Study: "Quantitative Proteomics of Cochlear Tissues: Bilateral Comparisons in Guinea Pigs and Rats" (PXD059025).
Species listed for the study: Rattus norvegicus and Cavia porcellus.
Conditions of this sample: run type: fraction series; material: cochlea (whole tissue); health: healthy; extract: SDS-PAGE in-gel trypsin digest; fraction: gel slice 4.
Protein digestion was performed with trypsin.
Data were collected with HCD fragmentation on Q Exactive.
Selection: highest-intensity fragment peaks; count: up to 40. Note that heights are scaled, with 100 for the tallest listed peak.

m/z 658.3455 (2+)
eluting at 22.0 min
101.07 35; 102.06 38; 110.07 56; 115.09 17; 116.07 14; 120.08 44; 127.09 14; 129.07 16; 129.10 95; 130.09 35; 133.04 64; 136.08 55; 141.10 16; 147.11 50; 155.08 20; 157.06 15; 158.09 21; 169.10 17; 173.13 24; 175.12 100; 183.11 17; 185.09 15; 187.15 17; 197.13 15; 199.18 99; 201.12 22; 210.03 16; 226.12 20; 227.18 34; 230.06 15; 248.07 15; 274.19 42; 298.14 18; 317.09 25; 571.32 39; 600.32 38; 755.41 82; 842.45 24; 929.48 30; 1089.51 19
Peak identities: 175.12 (y1 +R); 274.19 (y2 +V); 571.32 (y5 +PAE); 755.41 (y7 +PS); 842.45 (y8 +S); 929.48 (y9 +S); 1089.51 (y10 +C(cam)); 227.18 (b2 +LI); 158.09 (y1-NH3); 199.18 (a2); 298.14 (internal-PAE); 102.06 (imm. E); 133.04 (imm. C(cam))
Top hit: LIC(cam)SSPSPAEVR (confidence 99%)
Modifications: carbamidomethylation on C3 | Molecular formula: C55H94N16O19S | Calculated mass: 1314.6602 Da | Share of listed intensity explained: 45% | Neutral mass: 1314.676 Da | Order taken from the database: P6-S7, P8-E10